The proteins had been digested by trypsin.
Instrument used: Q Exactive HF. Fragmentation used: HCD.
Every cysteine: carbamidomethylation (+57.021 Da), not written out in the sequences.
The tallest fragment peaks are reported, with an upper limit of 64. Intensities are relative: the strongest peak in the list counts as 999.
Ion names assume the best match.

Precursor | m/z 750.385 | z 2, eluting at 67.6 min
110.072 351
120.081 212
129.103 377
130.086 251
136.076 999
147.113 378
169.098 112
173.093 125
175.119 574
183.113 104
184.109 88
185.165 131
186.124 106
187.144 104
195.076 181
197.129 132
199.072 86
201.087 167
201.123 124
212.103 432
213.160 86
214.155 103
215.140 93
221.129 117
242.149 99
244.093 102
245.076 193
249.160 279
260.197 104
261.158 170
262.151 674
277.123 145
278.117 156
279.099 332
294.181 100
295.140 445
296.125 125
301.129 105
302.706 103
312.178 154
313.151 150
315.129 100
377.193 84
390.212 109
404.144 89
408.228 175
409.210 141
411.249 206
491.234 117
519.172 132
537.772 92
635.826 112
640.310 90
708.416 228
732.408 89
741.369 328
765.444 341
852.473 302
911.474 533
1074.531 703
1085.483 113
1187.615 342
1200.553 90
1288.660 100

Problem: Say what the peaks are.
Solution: y1 (175.119); y5 (640.310); y6 (741.369); y8 (911.474); y9 (1074.531); y9^2 (537.772); y10 (1187.615); y11 (1288.660); b2 (212.103); b3 (313.151); y11-18^2 (635.826); b2-17 (195.076); b3-18 (295.140); b3-17 (296.125); b4-18 (408.228); b4-17 (409.210); a2 (184.109); internal TL-28 (187.144); internal TL-18 (197.129); internal TL (215.140); Imm-H (110.072); Imm-Y (136.076)

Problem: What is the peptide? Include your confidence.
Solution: NPTLYGITHEQAR [99%]

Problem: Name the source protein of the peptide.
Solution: U5 small nuclear ribonucleoprotein 200 kDa helicase (snrp-200, Q9U2G0, Caenorhabditis elegans), residues 925 to 937.